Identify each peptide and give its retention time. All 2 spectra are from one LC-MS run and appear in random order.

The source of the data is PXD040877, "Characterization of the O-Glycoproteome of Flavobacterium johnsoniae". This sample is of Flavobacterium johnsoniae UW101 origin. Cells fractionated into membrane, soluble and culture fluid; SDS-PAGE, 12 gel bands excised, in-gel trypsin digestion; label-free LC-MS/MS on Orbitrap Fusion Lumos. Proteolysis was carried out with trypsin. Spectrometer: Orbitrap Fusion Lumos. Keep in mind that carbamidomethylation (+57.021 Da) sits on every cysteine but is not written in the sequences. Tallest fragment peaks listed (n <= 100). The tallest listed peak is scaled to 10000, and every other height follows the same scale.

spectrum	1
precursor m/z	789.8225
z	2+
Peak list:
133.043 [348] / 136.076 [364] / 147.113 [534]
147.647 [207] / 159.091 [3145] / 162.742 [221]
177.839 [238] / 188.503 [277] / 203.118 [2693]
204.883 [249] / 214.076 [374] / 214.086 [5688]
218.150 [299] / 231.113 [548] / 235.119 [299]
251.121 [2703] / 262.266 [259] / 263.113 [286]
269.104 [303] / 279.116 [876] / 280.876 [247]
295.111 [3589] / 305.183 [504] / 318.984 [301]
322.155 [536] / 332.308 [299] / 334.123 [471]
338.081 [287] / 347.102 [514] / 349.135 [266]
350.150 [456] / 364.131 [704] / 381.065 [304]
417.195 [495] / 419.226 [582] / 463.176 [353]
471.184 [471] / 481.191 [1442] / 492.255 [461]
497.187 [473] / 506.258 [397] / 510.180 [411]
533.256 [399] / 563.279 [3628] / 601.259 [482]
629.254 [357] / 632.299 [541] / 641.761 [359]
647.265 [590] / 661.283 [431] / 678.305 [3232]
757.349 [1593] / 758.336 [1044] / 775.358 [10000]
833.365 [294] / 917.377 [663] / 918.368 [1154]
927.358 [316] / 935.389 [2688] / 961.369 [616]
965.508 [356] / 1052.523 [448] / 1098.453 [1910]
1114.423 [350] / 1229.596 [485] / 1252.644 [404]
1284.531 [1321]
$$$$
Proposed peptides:
1) FM(ox)WYCPN(deam)GSNSAK - 0.99
Ions assigned: y8 at 775.358, y6 at 563.279, b2 at 295.111, y7 at 678.305, immonium W at 159.091, y9 at 935.389, y10 at 1098.453, y8-H2O at 757.349, b3 at 481.191, y11 at 1284.531, y9-NH3 at 918.368, y8-NH3 at 758.336, y9-H2O at 917.377, y4 at 419.226, b2-CH4SO at 231.113, int(WY-CO) at 322.155, y1 at 147.113, y3 at 305.183, b3-CH4SO at 417.195, int(M(ox)WY) at 497.187, int(M(ox)W) at 334.123, int(PN(deam)GSN) at 471.184, int(WY) at 350.150, y7-NH3 at 661.283, int(WYC) at 510.180, y5 at 506.258, immonium Y at 136.076, b3-H2O at 463.176, immonium C(cam) at 133.043, y2 at 218.150
Retention time: 35.8 min

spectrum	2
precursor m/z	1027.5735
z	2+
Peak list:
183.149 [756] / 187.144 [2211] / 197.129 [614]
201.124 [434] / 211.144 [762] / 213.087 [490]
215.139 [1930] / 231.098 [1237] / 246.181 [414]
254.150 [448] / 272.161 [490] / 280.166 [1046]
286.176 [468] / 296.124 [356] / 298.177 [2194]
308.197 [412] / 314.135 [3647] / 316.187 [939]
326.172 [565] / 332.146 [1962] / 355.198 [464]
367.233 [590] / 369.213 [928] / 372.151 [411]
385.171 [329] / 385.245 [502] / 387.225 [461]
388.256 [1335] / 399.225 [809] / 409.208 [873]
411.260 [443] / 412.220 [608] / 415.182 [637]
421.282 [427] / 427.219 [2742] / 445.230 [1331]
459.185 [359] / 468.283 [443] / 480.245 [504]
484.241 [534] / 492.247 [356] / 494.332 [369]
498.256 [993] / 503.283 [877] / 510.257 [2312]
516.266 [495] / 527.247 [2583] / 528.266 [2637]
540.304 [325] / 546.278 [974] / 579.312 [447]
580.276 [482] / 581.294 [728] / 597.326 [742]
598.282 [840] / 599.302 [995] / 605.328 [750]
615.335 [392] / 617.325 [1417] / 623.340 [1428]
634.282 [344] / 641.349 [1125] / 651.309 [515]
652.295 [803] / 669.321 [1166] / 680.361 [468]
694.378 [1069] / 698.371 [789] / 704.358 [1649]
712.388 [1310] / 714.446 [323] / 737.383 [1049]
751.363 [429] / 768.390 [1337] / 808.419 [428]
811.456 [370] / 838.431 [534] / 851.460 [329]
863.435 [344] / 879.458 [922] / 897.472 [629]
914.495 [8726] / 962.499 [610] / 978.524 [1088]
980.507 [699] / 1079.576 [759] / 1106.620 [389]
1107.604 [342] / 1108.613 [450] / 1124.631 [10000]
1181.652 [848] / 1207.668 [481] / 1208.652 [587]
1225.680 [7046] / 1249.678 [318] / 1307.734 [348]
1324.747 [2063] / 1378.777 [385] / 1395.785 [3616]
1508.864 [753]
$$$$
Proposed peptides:
1) TITETIAVTPLPLSNDAAVK - 0.99
Ions assigned: y11 at 1124.631, y9 at 914.495, y12 at 1225.680, int(TET-H2O) at 314.135, y14 at 1395.785, b4-H2O at 427.219, b5-H2O at 528.266, int(PLSND) at 527.247, a2 at 187.144, b3-H2O at 298.177, y13 at 1324.747, int(TET) at 332.146, b2 at 215.139, y7 at 704.358, y6 at 617.325, y4 at 388.256, b4 at 445.230, b7-H2O at 712.388, int(TE) at 231.098, b6-H2O at 641.349, b5 at 546.278, b3 at 316.187, int(AVTP) at 369.213, y5 at 503.283, int(PLSNDA) at 598.282, int(PL) at 211.144, int(PL-CO) at 183.149, y15 at 1508.864, y9-NH3 at 897.472, b2-H2O at 197.129, int(PLSN) at 412.220, y12-NH3 at 1208.652, int(TIAV) at 385.245, int(AVT) at 272.161, int(TE-H2O) at 213.087, y12-H2O at 1207.668, int(TIA) at 286.176, y11-NH3 isotope at 1108.613, int(AVT-H2O) at 254.150, int(VTPL) at 411.260, int(VT) at 201.124, int(PLPL) at 421.282, y2 at 246.181, int(PLP) at 308.197, int(NDAA) at 372.151, y11-H2O at 1106.620, b8-H2O at 811.456, y11-NH3 at 1107.604
Retention time: 41.2 min